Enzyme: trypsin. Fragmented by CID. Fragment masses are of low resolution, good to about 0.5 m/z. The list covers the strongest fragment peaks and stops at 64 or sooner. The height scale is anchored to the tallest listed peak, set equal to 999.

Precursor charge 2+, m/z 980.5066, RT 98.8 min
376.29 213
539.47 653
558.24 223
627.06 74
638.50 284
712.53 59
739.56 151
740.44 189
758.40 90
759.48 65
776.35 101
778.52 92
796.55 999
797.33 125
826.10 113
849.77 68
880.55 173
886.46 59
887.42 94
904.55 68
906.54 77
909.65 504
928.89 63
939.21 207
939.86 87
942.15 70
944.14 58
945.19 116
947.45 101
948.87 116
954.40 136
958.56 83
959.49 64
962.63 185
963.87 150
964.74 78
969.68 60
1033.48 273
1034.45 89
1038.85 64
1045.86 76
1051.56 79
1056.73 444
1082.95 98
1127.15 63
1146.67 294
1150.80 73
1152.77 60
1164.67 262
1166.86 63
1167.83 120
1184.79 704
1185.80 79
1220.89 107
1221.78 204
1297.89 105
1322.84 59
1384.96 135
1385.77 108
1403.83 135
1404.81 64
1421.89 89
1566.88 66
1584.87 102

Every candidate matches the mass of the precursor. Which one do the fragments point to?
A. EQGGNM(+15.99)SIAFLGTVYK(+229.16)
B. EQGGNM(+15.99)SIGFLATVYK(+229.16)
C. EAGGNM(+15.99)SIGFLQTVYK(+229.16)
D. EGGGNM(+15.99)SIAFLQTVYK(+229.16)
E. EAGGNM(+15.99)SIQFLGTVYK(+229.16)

The answer is E, EAGGNM(+15.99)SIQFLGTVYK(+229.16).

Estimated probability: 99%
Assigned peaks:
- y1, 376.29
- y2, 539.47
- b6-H2O, 558.24
- y3, 638.50
- y4, 739.56
- b8-H2O, 758.40
- b8, 776.35
- y5-H2O, 778.52
- y5, 796.55
- y14++, 880.55
- b9-H2O, 886.46
- b9-NH3, 887.42
- b9, 904.55
- y6, 909.65
- b10-H2O, 1033.48
- b10-H2O 13C, 1034.45
- y7-H2O, 1038.85
- b10, 1051.56
- y7, 1056.73
- b11-H2O, 1146.67
- b11, 1164.67
- y8-H2O, 1166.86
- y8-NH3, 1167.83
- y8, 1184.79
- y8 13C, 1185.80
- b12, 1221.78
- y9, 1297.89
- b13, 1322.84
- y10, 1384.96
- y10 13C, 1385.77
- b14-H2O, 1403.83
- b14, 1421.89
- b15-H2O, 1566.88
- b15, 1584.87